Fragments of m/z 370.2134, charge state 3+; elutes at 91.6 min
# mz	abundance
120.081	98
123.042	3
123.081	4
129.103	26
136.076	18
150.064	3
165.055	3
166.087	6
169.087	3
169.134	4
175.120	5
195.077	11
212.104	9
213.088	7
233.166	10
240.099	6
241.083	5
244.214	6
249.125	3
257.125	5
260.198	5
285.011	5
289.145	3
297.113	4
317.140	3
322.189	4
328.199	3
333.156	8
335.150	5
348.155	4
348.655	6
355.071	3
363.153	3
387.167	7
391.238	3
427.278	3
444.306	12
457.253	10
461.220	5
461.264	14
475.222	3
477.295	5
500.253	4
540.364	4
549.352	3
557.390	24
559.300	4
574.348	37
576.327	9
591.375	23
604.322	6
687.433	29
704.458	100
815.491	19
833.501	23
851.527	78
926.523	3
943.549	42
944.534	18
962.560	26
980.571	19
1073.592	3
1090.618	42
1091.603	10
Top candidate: QEFLLRRF (confidence 0.99)
PTMs: none
Monoisotopic mass: 1107.6189 Da
Mass error: -0.5 ppm
Matched intensity: 57%
Bond coverage: 6 of 7
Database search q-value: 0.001
Residues the ladder does not order: L5-R6
Assigned peaks: imm. F 120.081, y1 166.087, b2-H2O 240.099, b2-NH3 241.083, y2 322.189, b3-H2O 387.167, y3-NH3 461.264, b4-H2O 500.253, y4-NH3 574.348, y4 591.375, y5-NH3 687.433, y5 704.458, y6 851.527, b7-NH3 926.523, b7 943.549, y7-H2O 962.560, y7 980.571

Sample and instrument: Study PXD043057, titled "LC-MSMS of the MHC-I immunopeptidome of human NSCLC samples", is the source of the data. The sample was obtained from Homo sapiens. Conditions of this sample: material: lung tumor tissue; clinical group: non-small cell lung carcinoma; extract: MHC class I immunoprecipitation (W6/32), eluted peptides. No protease step here; the peptides were measured undigested. Instrument = orbitrap.